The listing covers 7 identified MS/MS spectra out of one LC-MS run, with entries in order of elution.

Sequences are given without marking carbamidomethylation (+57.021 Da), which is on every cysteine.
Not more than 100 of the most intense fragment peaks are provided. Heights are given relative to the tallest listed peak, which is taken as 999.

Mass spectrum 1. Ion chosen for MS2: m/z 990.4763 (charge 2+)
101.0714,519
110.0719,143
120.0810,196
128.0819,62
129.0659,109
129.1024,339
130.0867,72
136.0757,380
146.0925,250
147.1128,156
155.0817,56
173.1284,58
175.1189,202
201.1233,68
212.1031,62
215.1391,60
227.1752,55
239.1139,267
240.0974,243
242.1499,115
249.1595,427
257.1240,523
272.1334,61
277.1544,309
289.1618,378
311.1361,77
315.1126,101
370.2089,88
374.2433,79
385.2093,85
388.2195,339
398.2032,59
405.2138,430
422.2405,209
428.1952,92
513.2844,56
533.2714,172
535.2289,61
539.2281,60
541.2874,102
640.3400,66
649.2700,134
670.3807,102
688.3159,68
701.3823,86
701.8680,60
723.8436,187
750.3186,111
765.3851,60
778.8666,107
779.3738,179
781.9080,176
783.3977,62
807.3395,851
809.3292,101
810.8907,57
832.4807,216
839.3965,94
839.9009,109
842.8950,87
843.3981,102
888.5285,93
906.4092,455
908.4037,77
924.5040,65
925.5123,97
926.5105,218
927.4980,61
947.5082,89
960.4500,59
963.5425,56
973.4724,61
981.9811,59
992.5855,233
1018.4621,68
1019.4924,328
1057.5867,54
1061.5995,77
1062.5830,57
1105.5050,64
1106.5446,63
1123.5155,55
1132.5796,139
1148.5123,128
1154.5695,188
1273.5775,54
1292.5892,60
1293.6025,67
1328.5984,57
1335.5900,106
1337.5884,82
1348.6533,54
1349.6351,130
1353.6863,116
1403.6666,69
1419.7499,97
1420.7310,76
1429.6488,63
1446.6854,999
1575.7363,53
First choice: YLQQPGCLLVGTNMDNR selected as M+1
Est. probability: 90%
Runners-up: none found
Share of listed intensity explained: 52%
Neutral mass: 1978.938 Da (M+1 peak)
Annotation:
1446.69 → y13
807.34 → y7
257.12 → internal-QQ
101.07 → imm. Q
906.41 → y8
405.21 → b3
249.16 → a2
136.08 → imm. Y
289.16 → y2
1019.49 → y9
277.15 → b2
175.12 → y1
723.84 → y13++
779.37 → y14-H2O++ M+1
533.27 → b4
1132.58 → y10
649.27 → y5
1349.64 → y12
242.15 → internal-LQ
750.32 → y6
778.87 → y14-H2O++
843.40 → y15-H2O++ M+1
315.11 → internal-PGC
428.20 → internal-PGCL
370.21 → internal-LQQ
842.90 → y15-H2O++
1429.65 → y13-NH3
535.23 → y4
272.13 → y2-NH3
155.08 → internal-PG
227.18 → internal-LL

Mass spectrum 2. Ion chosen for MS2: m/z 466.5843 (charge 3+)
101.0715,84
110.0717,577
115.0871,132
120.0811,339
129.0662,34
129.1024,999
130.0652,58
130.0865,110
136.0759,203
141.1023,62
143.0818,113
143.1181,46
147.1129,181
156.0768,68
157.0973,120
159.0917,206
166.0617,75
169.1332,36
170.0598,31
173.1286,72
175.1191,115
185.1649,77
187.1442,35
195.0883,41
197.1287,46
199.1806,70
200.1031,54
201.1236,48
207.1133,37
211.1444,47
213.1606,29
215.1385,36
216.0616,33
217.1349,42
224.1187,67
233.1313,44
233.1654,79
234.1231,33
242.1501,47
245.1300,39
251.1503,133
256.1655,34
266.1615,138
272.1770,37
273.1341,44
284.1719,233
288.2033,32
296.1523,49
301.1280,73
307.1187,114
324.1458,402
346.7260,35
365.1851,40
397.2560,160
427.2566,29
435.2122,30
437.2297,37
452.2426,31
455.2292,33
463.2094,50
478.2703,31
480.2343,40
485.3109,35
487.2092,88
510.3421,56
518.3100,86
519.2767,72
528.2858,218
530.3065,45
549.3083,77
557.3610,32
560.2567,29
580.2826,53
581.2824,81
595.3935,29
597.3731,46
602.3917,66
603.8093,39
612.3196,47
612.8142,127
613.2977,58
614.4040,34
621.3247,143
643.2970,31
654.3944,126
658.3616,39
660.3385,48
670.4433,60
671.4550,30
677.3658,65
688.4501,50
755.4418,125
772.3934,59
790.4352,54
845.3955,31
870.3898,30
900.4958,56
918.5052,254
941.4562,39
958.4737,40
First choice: (+43.01)-IWHYTGSILHK
Est. probability: 99%
Runners-up: none found
Share of listed intensity explained: 58%
Neutral mass: 1396.731 Da
Annotation:
129.10 → a1
110.07 → imm. H
324.15 → internal-WH
918.51 → y8
284.17 → y2
528.29 → y9++
159.09 → imm. W
136.08 → imm. Y
147.11 → y1
397.26 → y3
621.32 → y10++
266.16 → y2-H2O
251.15 → internal-LH
612.81 → y10-NH3++
654.39 → y6
755.44 → y7
157.10 → b1
130.09 → y1-NH3
487.21 → internal-WHY
301.13 → internal-HY
173.13 → internal-SI-CO
519.28 → y9-H2O++
510.34 → y4
900.50 → y8-H2O
296.15 → internal-WH-CO
201.12 → internal-SI
612.32 → y10-H2O++
597.37 → y5
273.13 → internal-HY-CO
480.23 → b3
452.24 → a3
643.30 → b4
870.39 → b7-H2O

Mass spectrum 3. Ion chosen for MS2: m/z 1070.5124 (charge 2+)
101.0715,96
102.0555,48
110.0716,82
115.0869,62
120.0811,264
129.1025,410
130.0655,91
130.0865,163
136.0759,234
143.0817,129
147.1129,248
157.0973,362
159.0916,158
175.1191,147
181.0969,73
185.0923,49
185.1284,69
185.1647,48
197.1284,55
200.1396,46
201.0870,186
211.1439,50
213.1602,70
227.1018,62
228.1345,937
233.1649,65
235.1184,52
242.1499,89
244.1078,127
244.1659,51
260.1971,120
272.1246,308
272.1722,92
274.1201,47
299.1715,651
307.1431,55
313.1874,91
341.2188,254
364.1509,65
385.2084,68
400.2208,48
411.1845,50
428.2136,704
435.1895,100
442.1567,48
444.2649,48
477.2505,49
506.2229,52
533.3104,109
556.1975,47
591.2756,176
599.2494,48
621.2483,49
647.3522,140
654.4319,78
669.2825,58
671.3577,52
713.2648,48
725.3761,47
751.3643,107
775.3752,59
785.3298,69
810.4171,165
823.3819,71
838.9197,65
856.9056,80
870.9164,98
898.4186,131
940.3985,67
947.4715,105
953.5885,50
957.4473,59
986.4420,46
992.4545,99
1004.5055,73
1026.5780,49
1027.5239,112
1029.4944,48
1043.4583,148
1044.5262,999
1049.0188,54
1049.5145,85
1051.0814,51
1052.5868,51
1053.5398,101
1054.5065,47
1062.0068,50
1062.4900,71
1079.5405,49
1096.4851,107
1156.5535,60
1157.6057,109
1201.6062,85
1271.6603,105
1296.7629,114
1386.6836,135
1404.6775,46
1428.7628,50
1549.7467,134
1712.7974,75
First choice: (+43.01)-IAAEYYDNLPHYNSWIK
Est. probability: 99%
Runners-up: none found
Share of listed intensity explained: 63%
Neutral mass: 2139.010 Da
Annotation:
1044.53 → y8
228.13 → b2
428.21 → b4
299.17 → b3
129.10 → a1
157.10 → b1
272.12 → internal-AAE
147.11 → y1
136.08 → imm. Y
201.09 → internal-AE
591.28 → b5
810.42 → y6
130.09 → y1-NH3
159.09 → imm. W
647.35 → y5
1386.68 → y11
1549.75 → y12
143.08 → internal-AA
260.20 → y2
533.31 → y4
1157.61 → y9
1096.49 → b9
1271.66 → y10
947.47 → y7
435.19 → internal-AAEY
992.45 → y16++
110.07 → imm. H
856.91 → y13++
1712.80 → y13
364.15 → internal-AEY
115.09 → internal-AA-CO
775.38 → y12++
506.22 → internal-YDNL
235.12 → internal-PH
211.14 → internal-LP
1062.01 → parent-NH3++
400.22 → a4
102.06 → imm. E
274.12 → internal-SW
200.14 → a2

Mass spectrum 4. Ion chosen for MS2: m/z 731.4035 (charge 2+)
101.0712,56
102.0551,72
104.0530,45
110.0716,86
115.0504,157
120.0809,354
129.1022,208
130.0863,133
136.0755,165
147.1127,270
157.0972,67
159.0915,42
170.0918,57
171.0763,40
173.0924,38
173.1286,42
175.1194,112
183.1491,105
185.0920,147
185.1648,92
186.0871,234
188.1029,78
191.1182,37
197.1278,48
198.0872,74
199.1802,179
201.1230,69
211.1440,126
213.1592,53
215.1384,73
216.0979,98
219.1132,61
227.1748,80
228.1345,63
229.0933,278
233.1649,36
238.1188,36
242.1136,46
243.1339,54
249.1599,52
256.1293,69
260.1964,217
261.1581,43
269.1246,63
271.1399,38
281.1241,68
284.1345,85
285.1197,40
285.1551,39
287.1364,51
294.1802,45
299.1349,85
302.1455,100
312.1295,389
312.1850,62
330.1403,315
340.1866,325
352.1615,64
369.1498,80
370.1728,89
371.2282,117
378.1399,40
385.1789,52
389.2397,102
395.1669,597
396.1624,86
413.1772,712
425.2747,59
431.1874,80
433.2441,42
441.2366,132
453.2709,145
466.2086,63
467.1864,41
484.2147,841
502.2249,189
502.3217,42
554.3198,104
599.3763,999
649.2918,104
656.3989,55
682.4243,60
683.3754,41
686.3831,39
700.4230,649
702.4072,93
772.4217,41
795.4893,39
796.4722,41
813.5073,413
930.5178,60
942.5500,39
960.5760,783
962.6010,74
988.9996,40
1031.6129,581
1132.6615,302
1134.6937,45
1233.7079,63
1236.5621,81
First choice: (+43.01)-ANTTAFLTPLEIK
Est. probability: 99%
Runners-up: none found
Share of listed intensity explained: 70%
Neutral mass: 1460.792 Da
Annotation:
599.38 → y5
484.21 → b5-H2O
960.58 → y8
413.18 → b4-H2O
700.42 → y6
1031.61 → y9
813.51 → y7
312.13 → b3-H2O
120.08 → imm. F
340.19 → internal-PLE
330.14 → b3
1132.66 → y10
229.09 → b2
147.11 → y1
260.20 → y2
129.10 → y1-H2O
502.22 → b5
115.05 → b1
453.27 → internal-PLEI
130.09 → y1-NH3
441.24 → internal-TPLE
211.14 → internal-PL
371.23 → y3-H2O
183.15 → internal-PL-CO
649.29 → b6
389.24 → y3
302.15 → a3
216.10 → internal-NT
431.19 → b4
188.10 → internal-NT-CO
198.09 → internal-NT-H2O
215.14 → internal-LT
102.06 → imm. E
1233.71 → y11
219.11 → internal-AF
425.27 → internal-LTPL
243.13 → internal-LE
197.13 → internal-LT-H2O
261.16 → internal-FL
502.32 → y4
433.24 → internal-TAFL
795.49 → y7-H2O
173.09 → internal-TA
191.12 → internal-AF-CO
233.16 → internal-FL-CO

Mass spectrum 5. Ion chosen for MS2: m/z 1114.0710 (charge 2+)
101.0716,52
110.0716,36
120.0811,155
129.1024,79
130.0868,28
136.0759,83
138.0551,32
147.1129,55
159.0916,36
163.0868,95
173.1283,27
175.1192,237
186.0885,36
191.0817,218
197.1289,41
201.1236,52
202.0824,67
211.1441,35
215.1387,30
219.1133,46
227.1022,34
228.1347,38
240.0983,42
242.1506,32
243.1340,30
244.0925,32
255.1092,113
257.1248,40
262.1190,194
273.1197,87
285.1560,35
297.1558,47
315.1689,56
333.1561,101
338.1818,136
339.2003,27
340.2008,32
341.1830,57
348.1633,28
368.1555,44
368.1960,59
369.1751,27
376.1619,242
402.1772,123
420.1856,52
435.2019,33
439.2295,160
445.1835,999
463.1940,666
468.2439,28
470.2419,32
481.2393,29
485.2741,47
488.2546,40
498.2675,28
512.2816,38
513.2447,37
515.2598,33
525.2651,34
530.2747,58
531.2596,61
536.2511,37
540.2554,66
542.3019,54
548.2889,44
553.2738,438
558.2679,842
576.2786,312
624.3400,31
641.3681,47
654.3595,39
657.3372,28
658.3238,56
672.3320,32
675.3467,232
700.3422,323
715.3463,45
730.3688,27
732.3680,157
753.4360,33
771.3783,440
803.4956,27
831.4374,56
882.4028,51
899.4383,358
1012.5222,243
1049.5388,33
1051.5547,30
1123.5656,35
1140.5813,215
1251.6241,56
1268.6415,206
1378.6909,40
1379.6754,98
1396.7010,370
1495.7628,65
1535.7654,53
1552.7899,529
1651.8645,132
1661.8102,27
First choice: (+43.01)-FANSLVGVQQQLQAFNTYR
Est. probability: 99%
Runners-up: none found
Share of listed intensity explained: 83%
Neutral mass: 2226.127 Da
Annotation:
445.18 → b4-H2O
558.27 → b5-H2O
463.19 → b4
1552.79 → y13
771.38 → y6
553.27 → y4
1396.70 → y11
899.44 → y7
700.34 → y5
576.28 → b5
1012.52 → y8
376.16 → b3
175.12 → y1
675.35 → b6
191.08 → b1
1140.58 → y9
1268.64 → y10
262.12 → b2
439.23 → y3
732.37 → b7
120.08 → imm. F
338.18 → y2
1651.86 → y14
255.11 → internal-ANS-H2O
333.16 → internal-AFN
1379.68 → y11-NH3
163.09 → a1
273.12 → internal-ANS
136.08 → imm. Y
202.08 → internal-NS
1495.76 → y12
831.44 → b8
1251.62 → y10-NH3
315.17 → internal-NSL
658.32 → b6-NH3
1535.77 → y13-NH3
201.12 → internal-SL
101.07 → imm. Q
297.16 → internal-NSL-H2O
219.11 → internal-AF
715.35 → b7-NH3
1378.69 → y11-H2O
257.12 → internal-QQ
228.13 → internal-VQ
536.25 → y4-NH3
186.09 → internal-AN
285.16 → internal-GVQ
435.20 → a4
242.15 → internal-QL
498.27 → internal-QQQL
657.34 → b6-H2O
348.16 → a3
173.13 → internal-SL-CO

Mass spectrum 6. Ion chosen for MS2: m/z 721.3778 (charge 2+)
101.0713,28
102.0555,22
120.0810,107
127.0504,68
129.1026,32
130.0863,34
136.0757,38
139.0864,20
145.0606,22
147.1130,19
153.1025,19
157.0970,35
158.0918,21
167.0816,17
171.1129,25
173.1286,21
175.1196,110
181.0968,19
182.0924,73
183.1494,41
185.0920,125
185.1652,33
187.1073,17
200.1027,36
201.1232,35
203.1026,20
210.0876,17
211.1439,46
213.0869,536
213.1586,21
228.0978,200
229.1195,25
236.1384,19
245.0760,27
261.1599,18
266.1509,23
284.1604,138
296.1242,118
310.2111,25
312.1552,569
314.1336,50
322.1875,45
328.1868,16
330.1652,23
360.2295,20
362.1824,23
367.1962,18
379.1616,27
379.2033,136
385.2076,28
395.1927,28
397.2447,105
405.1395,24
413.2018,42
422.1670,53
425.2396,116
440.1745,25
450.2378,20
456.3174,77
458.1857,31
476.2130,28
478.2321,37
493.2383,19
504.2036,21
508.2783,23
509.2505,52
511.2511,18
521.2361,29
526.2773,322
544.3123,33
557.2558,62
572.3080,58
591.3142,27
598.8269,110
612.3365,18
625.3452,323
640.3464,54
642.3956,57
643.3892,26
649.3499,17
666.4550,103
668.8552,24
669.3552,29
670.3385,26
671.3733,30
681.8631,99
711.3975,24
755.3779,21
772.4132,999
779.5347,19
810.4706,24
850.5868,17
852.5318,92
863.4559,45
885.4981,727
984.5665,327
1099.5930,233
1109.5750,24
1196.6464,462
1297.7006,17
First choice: (+43.01)-TTPDVIFVFGFR
Est. probability: 99%
Runners-up: none found
Share of listed intensity explained: 72%
Neutral mass: 1440.741 Da
Annotation:
772.41 → y6
885.50 → y7
312.16 → internal-PDV
213.09 → internal-PD
1196.65 → y10
984.57 → y8
625.35 → y5
526.28 → y4
1099.59 → y9
228.10 → b2-H2O
185.09 → internal-PD-CO
296.12 → internal-TPD-H2O
425.24 → internal-PDVI
598.83 → y10++
175.12 → y1
120.08 → imm. F
557.26 → b5
572.31 → internal-PDVIF
640.35 → y11-H2O++
509.25 → y4-NH3
314.13 → internal-TPD
322.19 → y2
413.20 → internal-TPDV
185.17 → internal-VI-CO
458.19 → b4
671.37 → internal-PDVIFV
670.34 → b6
440.17 → b4-H2O
362.18 → y3-NH3
145.06 → b1
158.09 → y1-NH3
213.16 → internal-VI
360.23 → internal-VIF
261.16 → internal-IF
649.35 → y11++
1297.70 → y11
328.19 → internal-DVI

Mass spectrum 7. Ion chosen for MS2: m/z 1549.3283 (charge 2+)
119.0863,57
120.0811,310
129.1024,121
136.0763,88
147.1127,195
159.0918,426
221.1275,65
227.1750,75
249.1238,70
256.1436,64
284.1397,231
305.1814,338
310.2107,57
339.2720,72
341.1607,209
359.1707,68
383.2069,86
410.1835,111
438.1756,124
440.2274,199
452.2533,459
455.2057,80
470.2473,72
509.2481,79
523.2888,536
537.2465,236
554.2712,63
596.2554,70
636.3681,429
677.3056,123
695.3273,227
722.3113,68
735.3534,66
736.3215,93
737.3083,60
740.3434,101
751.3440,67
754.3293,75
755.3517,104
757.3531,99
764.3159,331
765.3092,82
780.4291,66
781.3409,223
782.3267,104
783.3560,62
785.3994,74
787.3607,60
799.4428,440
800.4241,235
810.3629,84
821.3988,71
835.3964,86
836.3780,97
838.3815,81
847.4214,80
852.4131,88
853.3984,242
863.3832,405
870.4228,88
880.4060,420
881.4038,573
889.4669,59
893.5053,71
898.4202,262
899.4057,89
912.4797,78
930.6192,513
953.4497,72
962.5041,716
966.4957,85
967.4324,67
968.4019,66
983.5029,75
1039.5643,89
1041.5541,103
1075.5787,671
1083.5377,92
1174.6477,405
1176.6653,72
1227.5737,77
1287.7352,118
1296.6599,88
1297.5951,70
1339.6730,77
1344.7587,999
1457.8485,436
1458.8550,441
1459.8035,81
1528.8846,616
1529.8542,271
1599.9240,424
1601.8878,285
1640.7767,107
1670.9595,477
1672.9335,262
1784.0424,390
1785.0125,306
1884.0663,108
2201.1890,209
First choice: GTWNGPWVSTEVLAAAIGLVIYYLAFSAK
Est. probability: 99%
Runners-up: none found
Share of listed intensity explained: 61%
Neutral mass: 3096.642 Da
Annotation:
1344.76 → y12
962.50 → y8
1075.58 → y9
1528.88 → y14
881.40 → b8-NH3
523.29 → y5
1670.96 → y16
452.25 → y4
1458.86 → y13 M+1
799.44 → y7
1457.85 → y13
636.37 → y6
159.09 → imm. W
1599.92 → y15
880.41 → b8-H2O
1174.65 → y10
1784.04 → y17
305.18 → y3
120.08 → imm. F
898.42 → b8
284.14 → internal-PW
781.34 → b7-H2O
341.16 → internal-GPW
440.23 → internal-GPWV
147.11 → y1
129.10 → y1-H2O
1287.74 → y11
1640.78 → b16
782.33 → b7-NH3
136.08 → imm. Y
870.42 → a8
383.21 → internal-PWV
455.21 → internal-WNGP
596.26 → b6-NH3
1297.60 → b12-NH3
967.43 → b9-H2O
256.14 → internal-PW-CO

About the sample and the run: The sample derives from Homo sapiens. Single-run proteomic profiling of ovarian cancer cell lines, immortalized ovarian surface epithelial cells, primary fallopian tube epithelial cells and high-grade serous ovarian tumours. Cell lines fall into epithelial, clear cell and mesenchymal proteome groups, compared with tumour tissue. Experimental condition: material: cell line; strain: SNU119. The sample was digested using trypsin. Dissociation method: HCD.